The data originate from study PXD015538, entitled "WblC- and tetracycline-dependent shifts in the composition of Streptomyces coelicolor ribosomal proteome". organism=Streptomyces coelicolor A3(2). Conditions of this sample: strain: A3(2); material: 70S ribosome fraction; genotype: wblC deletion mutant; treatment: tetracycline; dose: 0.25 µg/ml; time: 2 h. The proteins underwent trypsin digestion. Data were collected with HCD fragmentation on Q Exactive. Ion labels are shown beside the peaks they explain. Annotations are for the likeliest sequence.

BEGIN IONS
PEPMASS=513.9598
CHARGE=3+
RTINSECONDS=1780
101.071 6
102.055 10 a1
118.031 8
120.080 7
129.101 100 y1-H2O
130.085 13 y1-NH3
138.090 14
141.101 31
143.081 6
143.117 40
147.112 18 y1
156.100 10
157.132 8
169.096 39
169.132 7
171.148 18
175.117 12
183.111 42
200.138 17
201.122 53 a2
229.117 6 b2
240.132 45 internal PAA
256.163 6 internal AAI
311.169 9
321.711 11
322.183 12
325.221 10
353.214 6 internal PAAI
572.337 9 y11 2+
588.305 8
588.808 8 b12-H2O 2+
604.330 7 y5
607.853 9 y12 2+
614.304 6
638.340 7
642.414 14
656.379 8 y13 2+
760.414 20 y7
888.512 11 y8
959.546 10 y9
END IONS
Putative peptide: EVPAAIAKGVEEAKK, probability 0.99
Molecular formula: C68H118N18O22
Error: -6.0 ppm
Intensity explained: 50%
Cleavages seen: 8 of 14
Protein: Small ribosomal subunit protein uS5 (rpsE, P46790)
Protein positions: 78-92
Taxon: Streptomyces coelicolor
Residues whose order the peaks leave open: E1-V2, A5-I6, G9-V10, E11-K14